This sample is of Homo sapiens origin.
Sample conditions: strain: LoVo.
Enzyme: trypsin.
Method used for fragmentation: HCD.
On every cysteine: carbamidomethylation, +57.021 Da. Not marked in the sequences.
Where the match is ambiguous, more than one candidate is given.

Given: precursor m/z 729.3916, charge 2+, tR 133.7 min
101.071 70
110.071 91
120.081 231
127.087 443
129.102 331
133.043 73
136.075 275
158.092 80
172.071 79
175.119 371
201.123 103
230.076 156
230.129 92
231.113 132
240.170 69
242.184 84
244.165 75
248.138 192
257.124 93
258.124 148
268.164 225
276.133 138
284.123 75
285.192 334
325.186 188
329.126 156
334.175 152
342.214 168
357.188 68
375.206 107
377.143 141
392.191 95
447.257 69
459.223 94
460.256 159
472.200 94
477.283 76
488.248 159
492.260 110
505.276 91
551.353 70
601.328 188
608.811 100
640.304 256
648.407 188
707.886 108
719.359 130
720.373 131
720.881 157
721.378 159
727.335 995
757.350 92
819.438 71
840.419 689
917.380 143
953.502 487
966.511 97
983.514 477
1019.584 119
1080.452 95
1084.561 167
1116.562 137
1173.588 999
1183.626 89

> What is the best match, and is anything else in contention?
(+43.01)-LKGYLISGSSYAR
Confidence: high, 99%
Not ruled out: none

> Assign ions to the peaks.
129.10 -> a1+, 136.08 -> Imm-Y, 158.09 -> y1-NH3+, 175.12 -> y1+, 201.12 -> IS internal, 268.16 -> b2-NH3+, 285.19 -> b2+, 325.19 -> b3-NH3+, 334.18 -> GYL internal, 342.21 -> b3+, 392.19 -> y3-NH3+, 447.26 -> GYLI internal, 477.28 -> a4+, 488.25 -> b4-NH3+, 505.28 -> b4+, 601.33 -> b5-NH3+, 640.30 -> y6+, 720.88 -> p-NH3++, 721.38 -> p-NH3++ 13C, 727.34 -> y7+, 840.42 -> y8+, 953.50 -> y9+, 1116.56 -> y10+, 1173.59 -> y11+

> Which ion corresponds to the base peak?
The signal at m/z 1173.588 corresponds to y11+, namely the last 11 residues (GYLISGSSYAR), charge 1+.

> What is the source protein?
Cullin-associated NEDD8-dissociated protein 1 (CAND1, Q86VP6), residues 970 to 982.

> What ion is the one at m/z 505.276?
The identity of the m/z 505.276 peak is b4+: the first 4 residues (LKGY), charge 1+.